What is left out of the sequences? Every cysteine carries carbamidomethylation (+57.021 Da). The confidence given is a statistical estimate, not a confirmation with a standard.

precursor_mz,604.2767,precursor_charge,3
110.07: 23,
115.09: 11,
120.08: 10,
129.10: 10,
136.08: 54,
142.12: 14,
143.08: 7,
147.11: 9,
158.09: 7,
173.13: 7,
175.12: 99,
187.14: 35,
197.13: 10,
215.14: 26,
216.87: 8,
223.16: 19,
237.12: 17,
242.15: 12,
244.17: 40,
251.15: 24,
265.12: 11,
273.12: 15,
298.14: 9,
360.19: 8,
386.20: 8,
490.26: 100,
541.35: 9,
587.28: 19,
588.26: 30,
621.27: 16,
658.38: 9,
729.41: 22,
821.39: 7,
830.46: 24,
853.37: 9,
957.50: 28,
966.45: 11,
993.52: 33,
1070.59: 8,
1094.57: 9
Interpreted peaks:
y(1) +K	147.11
y(5)	621.27
y(7) +TV	821.39
b(2) +AA	143.08
y(1)-H2O	129.10
a(2)	115.09
immonium H	110.07
immonium F	120.08
Possible peptides:
1. AAETHFGFETVSEEEK 90%
Calculated mass: 1809.8057 Da | Precursor error: +1.4 ppm | Share of listed intensity explained: 11% | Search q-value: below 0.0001 | From protein: 2-methoxy-6-polyprenyl-1,4-benzoquinol methylase, mitochondrial (COQ5, Q5HYK3) | Position in protein: 49-64 | Order not fixed by the main ion series: E3-E9, T10-V11, S12-E15
Likely also present: LTYTAEVSVPK, charge 2, m/z 604.33; its peaks: b(2) 215.14, y(2) 244.17, y(6) 658.38, y(7) 729.41, y(8) 830.46, y(9) 993.52, y(10) 1094.57

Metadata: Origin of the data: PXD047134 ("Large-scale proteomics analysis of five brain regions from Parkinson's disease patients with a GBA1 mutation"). The sample comes from Homo sapiens. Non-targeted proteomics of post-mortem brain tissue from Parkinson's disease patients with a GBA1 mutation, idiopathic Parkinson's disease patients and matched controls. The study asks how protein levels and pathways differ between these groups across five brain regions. Sample conditions: material: brain tissue; clinical group: idiopathic Parkinson's disease. Proteins were cut into peptides with trypsin. Measured on Q Exactive HF (HCD).